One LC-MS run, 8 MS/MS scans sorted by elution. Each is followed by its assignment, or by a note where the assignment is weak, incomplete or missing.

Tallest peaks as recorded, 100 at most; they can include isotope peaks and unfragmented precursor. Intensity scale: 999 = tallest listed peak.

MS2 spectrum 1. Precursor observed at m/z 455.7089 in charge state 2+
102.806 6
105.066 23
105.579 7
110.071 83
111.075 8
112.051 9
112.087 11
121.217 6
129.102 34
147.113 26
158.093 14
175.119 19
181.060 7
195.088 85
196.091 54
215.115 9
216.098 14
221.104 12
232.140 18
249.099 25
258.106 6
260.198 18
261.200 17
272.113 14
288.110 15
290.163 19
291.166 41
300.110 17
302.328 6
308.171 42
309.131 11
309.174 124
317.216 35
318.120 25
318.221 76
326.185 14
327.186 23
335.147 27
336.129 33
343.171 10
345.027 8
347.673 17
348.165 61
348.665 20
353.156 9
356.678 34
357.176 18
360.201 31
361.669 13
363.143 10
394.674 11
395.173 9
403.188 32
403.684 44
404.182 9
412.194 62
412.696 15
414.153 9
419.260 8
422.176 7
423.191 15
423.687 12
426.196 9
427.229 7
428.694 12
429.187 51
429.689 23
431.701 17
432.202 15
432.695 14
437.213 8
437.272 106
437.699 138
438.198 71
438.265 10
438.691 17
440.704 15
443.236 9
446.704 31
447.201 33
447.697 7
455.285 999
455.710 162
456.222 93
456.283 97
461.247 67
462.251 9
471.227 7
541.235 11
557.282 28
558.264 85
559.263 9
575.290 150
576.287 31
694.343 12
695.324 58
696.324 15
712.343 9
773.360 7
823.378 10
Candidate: SQHN[Ammonia-loss]TQGR
Match confidence: 70%
Measured neutral mass: 909.403 Da
Interpreted peaks:
  110.071 H immonium
  111.075 H immonium M+1
  112.087 R-17 immonium
  158.093 y1-17
  175.119 y1
  215.115 y2-17
  216.098 b2
  232.140 y2
  335.147 b3-18
  336.129 b3-17
  343.171 y3-17
  348.165 y6^2+
  348.665 y6^2+ M+1
  353.156 b3
  360.201 y3
  363.143 int(QHN[Ammonia-loss])
  403.188 y7-18^2+
  403.684 y7-17^2+
  404.182 y7-17^2+ M+1
  412.194 y7^2+
  412.696 y7^2+ M+1
  443.236 y4-18
  446.704 p-18^2+
  447.201 p-17^2+
  455.710 p^2+
  461.247 y4
  462.251 y4 M+1
  541.235 y5-17
  558.264 y5
  559.263 y5 M+1
  695.324 y6
  696.324 y6 M+1
  823.378 y7

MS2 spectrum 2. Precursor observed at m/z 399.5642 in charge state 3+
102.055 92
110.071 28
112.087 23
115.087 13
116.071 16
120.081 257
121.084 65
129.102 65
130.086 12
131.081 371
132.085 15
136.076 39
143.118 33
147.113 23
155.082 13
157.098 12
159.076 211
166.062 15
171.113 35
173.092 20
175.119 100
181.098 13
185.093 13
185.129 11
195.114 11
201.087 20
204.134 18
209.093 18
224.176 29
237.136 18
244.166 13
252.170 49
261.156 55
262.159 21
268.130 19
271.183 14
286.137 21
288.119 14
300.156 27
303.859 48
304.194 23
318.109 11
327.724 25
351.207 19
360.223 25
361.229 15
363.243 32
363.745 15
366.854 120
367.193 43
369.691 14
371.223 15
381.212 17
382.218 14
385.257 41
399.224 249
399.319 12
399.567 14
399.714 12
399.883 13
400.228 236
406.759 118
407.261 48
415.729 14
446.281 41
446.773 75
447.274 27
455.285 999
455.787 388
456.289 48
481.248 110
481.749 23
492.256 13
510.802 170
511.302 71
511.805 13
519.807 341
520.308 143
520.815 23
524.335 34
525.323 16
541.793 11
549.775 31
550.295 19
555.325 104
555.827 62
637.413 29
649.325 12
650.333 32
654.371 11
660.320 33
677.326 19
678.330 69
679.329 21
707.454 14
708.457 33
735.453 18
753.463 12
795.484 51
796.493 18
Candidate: SAEPSAIRPIR
Match confidence: 99%
Mass error: +2.9 ppm | Bonds covered: 9 of 10 | Taxon: Akkermansia muciniphila | Measured neutral mass: 1195.671 Da
Interpreted peaks:
  102.055 E immonium
  112.087 R-17 immonium
  131.081 a2
  132.085 a2 M+1
  157.098 int(PS-28)
  159.076 b2
  173.092 int(AE-28)
  175.119 y1
  185.093 int(PS)
  185.129 int(AI)
  201.087 int(AE)
  271.183 y4^2+
  288.119 b3
  303.859 y8^3+
  304.194 y8^3+ M+1
  327.724 y5^2+
  363.243 y6^2+
  363.745 y6^2+ M+1
  385.257 y3
  406.759 y7^2+
  407.261 y7^2+ M+1
  446.281 y8-18^2+
  446.773 y8-17^2+
  447.274 y8-17^2+ M+1
  455.285 y8^2+
  455.787 y8^2+ M+1
  456.289 y8^2+ M+2
  510.802 y9-18^2+
  511.302 y9-18^2+ M+1
  511.805 y9-18^2+ M+2
  519.807 y9^2+
  520.308 y9^2+ M+1
  520.815 y9^2+ M+2
  524.335 y4-17
  555.325 y10^2+
  555.827 y10^2+ M+1
  637.413 y5-17
  708.457 y6-17
  795.484 y7-17
  796.493 y7-17 M+1

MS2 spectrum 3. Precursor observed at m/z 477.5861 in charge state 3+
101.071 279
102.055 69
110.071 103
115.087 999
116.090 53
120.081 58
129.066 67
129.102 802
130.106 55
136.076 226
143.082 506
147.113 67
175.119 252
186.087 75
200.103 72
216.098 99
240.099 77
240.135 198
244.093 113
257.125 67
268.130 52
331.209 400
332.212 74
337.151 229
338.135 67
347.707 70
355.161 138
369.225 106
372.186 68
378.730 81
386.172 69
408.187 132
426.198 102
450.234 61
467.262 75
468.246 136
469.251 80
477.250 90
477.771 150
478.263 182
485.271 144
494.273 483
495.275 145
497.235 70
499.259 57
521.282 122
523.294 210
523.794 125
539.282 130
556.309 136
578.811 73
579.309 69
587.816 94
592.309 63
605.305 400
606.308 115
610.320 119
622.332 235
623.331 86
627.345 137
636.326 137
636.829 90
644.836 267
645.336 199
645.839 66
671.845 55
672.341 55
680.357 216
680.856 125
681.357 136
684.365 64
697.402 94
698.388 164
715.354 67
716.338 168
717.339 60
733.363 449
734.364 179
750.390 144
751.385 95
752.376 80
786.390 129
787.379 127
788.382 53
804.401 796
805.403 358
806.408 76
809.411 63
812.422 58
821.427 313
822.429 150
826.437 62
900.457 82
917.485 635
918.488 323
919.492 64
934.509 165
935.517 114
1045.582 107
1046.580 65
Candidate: AANEKLAQ[Ammonia-loss]QYGVR
Match confidence: 65%
Close rivals: AANEKLAQQ[Ammonia-loss]YGVR 10%
The site of the modification is ambiguous.
Measured neutral mass: 1429.736 Da
Interpreted peaks under the best match:
  101.071 Q immonium
  102.055 E immonium
  115.087 a2
  116.090 a2 M+1
  136.076 Y immonium
  143.082 b2
  175.119 y1
  186.087 int(AN)
  216.098 int(NE-28)
  240.099 b3-17
  244.093 int(NE)
  257.125 b3
  331.209 y3
  332.212 y3 M+1
  372.186 int(NEK)
  485.271 int(NEKL)
  494.273 y4
  495.275 y4 M+1
  497.235 b5-17
  523.294 y9^2+
  523.794 y9^2+ M+1
  578.811 y10-18^2+
  579.309 y10-18^2+ M+1
  587.816 y10^2+
  605.305 y5-17
  606.308 y5-17 M+1
  610.320 b6-17
  622.332 y5
  623.331 y5 M+1
  627.345 b6
  636.326 y11-17^2+
  636.829 y11-17^2+ M+1
  644.836 y11^2+
  645.336 y11^2+ M+1
  645.839 y11^2+ M+2
  671.845 y12-17^2+
  672.341 y12-17^2+ M+1
  680.357 y12^2+
  680.856 y12^2+ M+1
  681.357 y12^2+ M+2
  698.388 b7
  716.338 y6-17
  717.339 y6-17 M+1
  733.363 y6
  734.364 y6 M+1
  787.379 y7-17
  788.382 y7-17 M+1
  804.401 y7
  805.403 y7 M+1
  806.408 y7 M+2
  809.411 b8
  900.457 y8-17
  917.485 y8
  918.488 y8 M+1
  919.492 y8 M+2
  1045.582 y9
  1046.580 y9 M+1

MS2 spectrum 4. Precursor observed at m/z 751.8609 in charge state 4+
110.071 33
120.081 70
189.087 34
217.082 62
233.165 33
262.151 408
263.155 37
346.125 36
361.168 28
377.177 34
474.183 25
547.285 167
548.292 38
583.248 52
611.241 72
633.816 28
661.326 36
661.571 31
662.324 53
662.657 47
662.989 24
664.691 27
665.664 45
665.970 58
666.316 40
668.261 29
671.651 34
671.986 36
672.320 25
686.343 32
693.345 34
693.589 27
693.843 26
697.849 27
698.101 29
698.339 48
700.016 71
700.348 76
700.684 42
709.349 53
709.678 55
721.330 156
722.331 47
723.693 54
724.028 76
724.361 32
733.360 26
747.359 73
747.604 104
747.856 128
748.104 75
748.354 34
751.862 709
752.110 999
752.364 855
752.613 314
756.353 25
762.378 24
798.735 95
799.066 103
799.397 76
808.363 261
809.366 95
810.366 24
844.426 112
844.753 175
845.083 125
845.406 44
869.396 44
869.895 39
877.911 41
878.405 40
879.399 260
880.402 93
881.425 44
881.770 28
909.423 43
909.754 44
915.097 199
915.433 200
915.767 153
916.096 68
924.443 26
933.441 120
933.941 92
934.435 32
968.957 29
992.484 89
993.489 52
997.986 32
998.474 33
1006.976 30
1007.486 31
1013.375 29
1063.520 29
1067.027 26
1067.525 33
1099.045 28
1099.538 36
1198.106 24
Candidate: SEEQHGSEENGGIRINKFLASC[Propionamide]GIDSR
Match confidence: 90%
Mass error: +1.3 ppm | Bonds covered: 15 of 26 | Taxon: Akkermansia muciniphila | Measured neutral mass: 3003.414 Da
Interpreted peaks:
  110.071 H immonium
  120.081 F immonium
  189.087 a2
  217.082 b2
  262.151 y2
  263.155 y2 M+1
  346.125 b3
  361.168 y6^2+
  377.177 y3
  474.183 b4
  547.285 y5
  548.292 y5 M+1
  583.248 a5
  611.241 b5
  664.691 y18^3+
  668.261 b6
  671.651 b18^3+
  671.986 b18^3+ M+1
  672.320 b18^3+ M+2
  709.349 b19^3+
  709.678 b19^3+ M+1
  721.330 y6
  722.331 y6 M+1
  747.359 p-18^4+
  747.604 p-17^4+
  747.856 p-17^4+ M+1
  748.104 p-17^4+ M+2
  748.354 p-17^4+ M+3
  751.862 p^4+
  752.110 p^4+ M+1
  752.364 p^4+ M+2
  752.613 p^4+ M+3
  798.735 y22^3+
  799.066 y22^3+ M+1
  799.397 y22^3+ M+2
  808.363 y7
  809.366 y7 M+1
  810.366 y7 M+2
  844.426 y23^3+
  844.753 y23^3+ M+1
  845.083 y23^3+ M+2
  869.396 b16^2+
  869.895 b16^2+ M+1
  879.399 y8
  880.402 y8 M+1
  915.097 b25^3+
  915.433 b25^3+ M+1
  915.767 b25^3+ M+2
  916.096 b25^3+ M+3
  924.443 b17-18^2+
  933.441 b17^2+
  933.941 b17^2+ M+1
  934.435 b17^2+ M+2
  992.484 y9
  993.489 y9 M+1
  998.474 b18-17^2+
  1006.976 b18^2+
  1013.375 b9
  1063.520 b19^2+
  1099.045 b20^2+
  1099.538 b20^2+ M+1

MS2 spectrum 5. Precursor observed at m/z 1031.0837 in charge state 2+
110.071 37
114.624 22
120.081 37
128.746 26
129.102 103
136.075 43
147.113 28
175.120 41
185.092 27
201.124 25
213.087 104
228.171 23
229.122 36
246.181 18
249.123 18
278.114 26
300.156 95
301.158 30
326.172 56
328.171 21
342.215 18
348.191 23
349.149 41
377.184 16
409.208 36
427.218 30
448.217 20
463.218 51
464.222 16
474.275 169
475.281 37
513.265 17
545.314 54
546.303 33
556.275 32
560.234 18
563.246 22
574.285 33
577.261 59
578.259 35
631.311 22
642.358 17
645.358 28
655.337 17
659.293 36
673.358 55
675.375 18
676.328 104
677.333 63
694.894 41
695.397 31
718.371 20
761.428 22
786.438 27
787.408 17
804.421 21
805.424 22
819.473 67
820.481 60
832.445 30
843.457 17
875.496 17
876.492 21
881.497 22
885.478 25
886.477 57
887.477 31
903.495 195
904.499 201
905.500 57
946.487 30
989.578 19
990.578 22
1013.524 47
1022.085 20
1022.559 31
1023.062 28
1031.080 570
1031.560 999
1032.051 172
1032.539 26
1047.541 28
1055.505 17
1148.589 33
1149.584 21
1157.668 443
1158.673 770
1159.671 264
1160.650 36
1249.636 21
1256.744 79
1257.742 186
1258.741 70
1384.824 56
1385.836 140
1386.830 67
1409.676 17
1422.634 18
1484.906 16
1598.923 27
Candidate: DIAYNVKVPAGIPAYILSR isolated at M+1
Match confidence: 98%
Bonds covered: 11 of 18 | Taxon: Akkermansia muciniphila | Measured neutral mass: 2060.153 Da (M+1 peak)
Interpreted peaks:
  136.075 Y immonium
  175.120 y1
  201.124 a2
  229.122 b2
  300.156 b3
  301.158 b3 M+1
  342.215 int(NVK)
  348.191 int(IAY)
  349.149 int(AYN)
  377.184 int(YNV)
  448.217 int(AYNV)
  463.218 b4
  464.222 b4 M+1
  560.234 b5-17
  577.261 b5
  578.259 b5 M+1
  645.358 int(PAYILS)
  659.293 b6-17
  676.328 b6
  677.333 b6 M+1
  787.408 b7-17
  804.421 b7
  805.424 b7 M+1
  819.473 y7
  820.481 y7 M+1
  843.457 b16^2+
  875.496 a8
  876.492 a8 M+1
  885.478 b8-18
  886.477 b8-17
  887.477 b8-17 M+1
  903.495 b8
  904.499 b8 M+1
  905.500 b8 M+2
  989.578 y9
  990.578 y9 M+1
  1022.085 p-17^2+
  1157.668 y11
  1158.673 y11 M+1
  1159.671 y11 M+2
  1256.744 y12
  1257.742 y12 M+1
  1258.741 y12 M+2
  1384.824 y13
  1385.836 y13 M+1
  1386.830 y13 M+2

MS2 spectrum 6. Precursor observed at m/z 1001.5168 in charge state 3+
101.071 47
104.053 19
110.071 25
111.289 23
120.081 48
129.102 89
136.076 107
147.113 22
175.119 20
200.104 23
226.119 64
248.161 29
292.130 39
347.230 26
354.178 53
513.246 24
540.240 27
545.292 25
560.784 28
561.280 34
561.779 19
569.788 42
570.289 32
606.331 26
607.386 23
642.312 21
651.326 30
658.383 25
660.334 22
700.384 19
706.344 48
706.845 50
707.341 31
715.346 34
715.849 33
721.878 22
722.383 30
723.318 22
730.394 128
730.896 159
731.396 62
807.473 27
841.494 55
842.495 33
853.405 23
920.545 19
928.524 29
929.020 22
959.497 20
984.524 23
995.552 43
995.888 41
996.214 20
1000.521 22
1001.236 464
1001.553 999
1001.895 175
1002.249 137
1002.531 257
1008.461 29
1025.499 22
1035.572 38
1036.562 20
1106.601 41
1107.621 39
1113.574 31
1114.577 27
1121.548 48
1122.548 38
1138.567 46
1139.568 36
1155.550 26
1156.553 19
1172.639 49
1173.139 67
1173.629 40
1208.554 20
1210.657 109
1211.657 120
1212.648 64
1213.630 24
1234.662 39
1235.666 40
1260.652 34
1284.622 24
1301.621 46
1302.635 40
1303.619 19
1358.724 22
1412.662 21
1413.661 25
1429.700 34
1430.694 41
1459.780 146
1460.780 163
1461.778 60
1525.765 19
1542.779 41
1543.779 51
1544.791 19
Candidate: QAATLVHCSNLYQIPQQADLAEFIVTK isolated at M+1
Match confidence: 40%
Close rivals: QAATLVHCSNLYQIPQ[Deamidated]QADLAEFIVTK 20%; QAATLVHCSNLYQIPQQ[Deamidated]ADLAEFIVTK 20%; QAATLVHCSNLYQ[Deamidated]IPQQADLAEFIVTK 5%
Taxon: Akkermansia muciniphila | Measured neutral mass: 3001.529 Da (M+1 peak)
Interpreted peaks under the best match:
  101.071 a1
  110.071 H immonium
  120.081 F immonium
  129.102 y1-18
  136.076 Y immonium
  147.113 y1
  200.104 b2
  226.119 int(PQ)
  248.161 y2
  292.130 int(YQ)
  347.230 y3
  354.178 b4-18
  513.246 b10^2+
  540.240 int(PQQAD)
  545.292 y10-17^2+
  560.784 b11-18^2+
  561.280 b11-17^2+
  561.779 b11-17^2+ M+1
  569.788 b11^2+
  570.289 b11^2+ M+1
  607.386 y5
  642.312 b12-18^2+
  651.326 b12^2+
  706.344 b13-18^2+
  706.845 b13-17^2+
  707.341 b13-17^2+ M+1
  715.346 b13^2+
  715.849 b13^2+ M+1
  721.878 y13-17^2+
  722.383 y13-17^2+ M+1
  730.394 y13^2+
  730.896 y13^2+ M+1
  731.396 y13^2+ M+2
  807.473 y7
  920.545 y8
  1008.461 b10-17
  1025.499 b10
  1035.572 y9
  1106.601 y10
  1121.548 b11-17
  1122.548 b11-17 M+1
  1138.567 b11
  1139.568 b11 M+1
  1234.662 y11
  1235.666 y11 M+1
  1284.622 b12-17
  1301.621 b12
  1302.635 b12 M+1
  1412.662 b13-17
  1413.661 b13-17 M+1
  1429.700 b13
  1430.694 b13 M+1
  1459.780 y13
  1460.780 y13 M+1
  1461.778 y13 M+2
  1525.765 b14-17
  1542.779 b14
  1543.779 b14 M+1
  1544.791 b14 M+2

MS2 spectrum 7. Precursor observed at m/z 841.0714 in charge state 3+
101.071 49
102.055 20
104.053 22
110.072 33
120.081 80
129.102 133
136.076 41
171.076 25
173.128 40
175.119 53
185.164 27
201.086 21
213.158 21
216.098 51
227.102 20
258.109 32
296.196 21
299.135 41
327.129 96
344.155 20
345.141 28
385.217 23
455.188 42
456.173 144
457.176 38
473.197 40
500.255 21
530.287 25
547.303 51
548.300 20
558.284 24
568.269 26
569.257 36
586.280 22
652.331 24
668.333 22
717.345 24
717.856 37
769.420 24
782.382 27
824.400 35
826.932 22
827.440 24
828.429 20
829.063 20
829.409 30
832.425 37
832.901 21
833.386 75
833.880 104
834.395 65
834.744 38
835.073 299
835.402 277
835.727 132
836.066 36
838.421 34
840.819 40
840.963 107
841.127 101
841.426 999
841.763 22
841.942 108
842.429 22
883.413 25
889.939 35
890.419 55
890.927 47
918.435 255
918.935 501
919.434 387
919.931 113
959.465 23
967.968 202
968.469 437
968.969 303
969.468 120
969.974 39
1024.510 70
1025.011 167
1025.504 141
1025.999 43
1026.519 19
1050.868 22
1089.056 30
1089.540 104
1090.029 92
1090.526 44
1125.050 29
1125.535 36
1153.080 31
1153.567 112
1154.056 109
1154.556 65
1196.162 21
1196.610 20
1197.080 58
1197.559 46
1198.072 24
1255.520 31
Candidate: QSGAEIVGLCEMGGEAAVRDLQ[Deamidated]MR
Match confidence: 55%
Measured neutral mass: 2520.192 Da
Interpreted peaks:
  101.071 a1
  102.055 E immonium
  104.053 M immonium
  175.119 y1
  216.098 b2
  258.109 int(GAE)
  327.129 b4-17
  344.155 b4
  345.141 int(SGAE)
  455.188 b5-18
  456.173 b5-17
  457.176 b5-17 M+1
  473.197 b5
  568.269 b6-18
  569.257 b6-17
  586.280 b6
  652.331 y12^2+
  668.333 b7-17
  717.856 y13^2+
  782.382 y14^2+
  833.880 y15^2+
  835.073 p-18^3+
  835.402 p-18^3+ M+1
  838.421 b9-17
  890.419 y16^2+
  890.927 y16^2+ M+1
  918.935 y17^2+
  919.434 y17^2+ M+1
  919.931 y17^2+ M+2
  959.465 y18-18^2+
  968.469 y18^2+
  968.969 y18^2+ M+1
  969.468 y18^2+ M+2
  969.974 y18^2+ M+3
  1025.011 y19^2+
  1025.504 y19^2+ M+1
  1025.999 y19^2+ M+2
  1089.540 y20^2+
  1125.050 y21^2+
  1153.567 y22^2+
  1197.080 y23^2+

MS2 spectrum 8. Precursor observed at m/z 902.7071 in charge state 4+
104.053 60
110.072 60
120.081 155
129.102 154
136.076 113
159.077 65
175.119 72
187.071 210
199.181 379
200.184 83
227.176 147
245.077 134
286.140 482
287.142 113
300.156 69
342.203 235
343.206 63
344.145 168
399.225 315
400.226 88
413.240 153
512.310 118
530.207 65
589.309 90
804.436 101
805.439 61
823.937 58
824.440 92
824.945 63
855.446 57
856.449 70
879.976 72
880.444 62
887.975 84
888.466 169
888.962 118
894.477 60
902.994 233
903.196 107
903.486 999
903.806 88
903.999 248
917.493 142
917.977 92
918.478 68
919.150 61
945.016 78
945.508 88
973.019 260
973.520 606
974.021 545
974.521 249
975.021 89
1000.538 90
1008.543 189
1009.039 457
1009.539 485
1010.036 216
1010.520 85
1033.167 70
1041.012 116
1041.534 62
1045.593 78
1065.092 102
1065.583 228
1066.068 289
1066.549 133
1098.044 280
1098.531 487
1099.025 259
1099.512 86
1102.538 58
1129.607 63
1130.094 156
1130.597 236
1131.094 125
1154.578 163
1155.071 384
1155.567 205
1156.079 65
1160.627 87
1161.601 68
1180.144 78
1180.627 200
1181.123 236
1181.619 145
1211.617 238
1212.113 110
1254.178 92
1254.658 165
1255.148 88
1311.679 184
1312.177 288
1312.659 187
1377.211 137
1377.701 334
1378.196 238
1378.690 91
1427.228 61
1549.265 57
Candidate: LLDAVDEVMDFTELAGLQ[Deamidated]NQMIDKLSKGQTQR
Match confidence: 30%
Close rivals: LLDAVDEVMDFTELAGLQN[Deamidated]QMIDKLSKGQTQR 30%; LLDAVDEVMDFTELAGLQNQ[Deamidated]MIDKLSKGQTQR 25%
The site of the modification is ambiguous.
Taxon: Akkermansia muciniphila | Measured neutral mass: 3606.799 Da
Interpreted peaks under the best match:
  104.053 M immonium
  120.081 F immonium
  175.119 y1
  199.181 a2
  200.184 a2 M+1
  227.176 b2
  286.140 int(DAV)
  287.142 int(DAV) M+1
  300.156 int(LDA)
  342.203 b3
  343.206 b3 M+1
  344.145 int(VDE)
  399.225 int(LDAV)
  400.226 int(LDAV) M+1
  413.240 b4
  512.310 b5
  589.309 y5
  804.436 y7
  805.439 y7 M+1
  823.937 y14^2+
  824.440 y14^2+ M+1
  824.945 y14^2+ M+2
  855.446 b8
  888.466 y15^2+
  888.962 y15^2+ M+1
  945.016 y16^2+
  973.520 y17^2+
  974.021 y17^2+ M+1
  974.521 y17^2+ M+2
  975.021 y17^2+ M+3
  1000.538 y18-17^2+
  1009.039 y18^2+
  1009.539 y18^2+ M+1
  1010.036 y18^2+ M+2
  1045.593 y9
  1065.583 y19^2+
  1102.538 b30^3+
  1130.094 y20^2+
  1130.597 y20^2+ M+1
  1131.094 y20^2+ M+2
  1160.627 y10
  1180.627 y21^2+
  1181.123 y21^2+ M+1
  1181.619 y21^2+ M+2
  1254.178 y22^2+
  1311.679 y23^2+
  1312.177 y23^2+ M+1
  1377.211 y24^2+
  1377.701 y24^2+ M+1
  1378.196 y24^2+ M+2
  1378.690 y24^2+ M+3

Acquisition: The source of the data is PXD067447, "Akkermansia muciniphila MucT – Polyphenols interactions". Material from Akkermansia muciniphila ATCC BAA-835 was analysed. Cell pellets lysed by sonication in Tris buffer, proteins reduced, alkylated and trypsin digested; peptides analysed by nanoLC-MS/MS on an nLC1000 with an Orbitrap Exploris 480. The sample: strain: MucT (ATCC BAA-835); material: cells; medium: basal medium; treatment: vehicle control; time: 12 h. The protein sample was treated with trypsin for digestion. Instrument: Orbitrap Exploris 480 (fragmentation by HCD).